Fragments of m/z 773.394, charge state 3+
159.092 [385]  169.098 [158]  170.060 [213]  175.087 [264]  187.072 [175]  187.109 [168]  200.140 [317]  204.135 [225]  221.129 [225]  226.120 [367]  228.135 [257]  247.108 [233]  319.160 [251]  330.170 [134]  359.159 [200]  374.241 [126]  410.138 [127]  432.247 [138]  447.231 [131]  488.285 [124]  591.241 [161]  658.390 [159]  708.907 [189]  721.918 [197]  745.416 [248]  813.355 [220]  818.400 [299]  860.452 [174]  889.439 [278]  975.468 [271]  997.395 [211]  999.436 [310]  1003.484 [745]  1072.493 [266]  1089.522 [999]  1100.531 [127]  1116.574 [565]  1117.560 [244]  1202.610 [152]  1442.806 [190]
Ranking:
- KENFLDAANLINDDSGLNNLK [50%]
- KENFLDAANLLNDDSGLNNLK [50%]
Mass alone cannot separate the I and L versions.
Measured neutral mass: 2317.160 Da
Labelled peaks under the best match:
374.241 → y3
488.285 → y4
658.390 → y6
745.416 → y7
860.452 → y8
975.468 → y9
1089.522 → y10
1202.610 → y11
818.400 → b7
889.439 → b8
1003.484 → b9
1116.574 → b10
1072.493 → y10-NH3
187.072 → internal-DA
200.140 → internal-NL-CO
228.135 → internal-NL

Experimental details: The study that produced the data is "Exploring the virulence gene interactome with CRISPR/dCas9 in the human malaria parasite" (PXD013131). The sample was sourced from Plasmodium falciparum 3D7. Recorded for this sample: strain: 3D7. Digestion of the proteins employed trypsin. MS instrument: Q Exactive HF-X | fragmentation: HCD.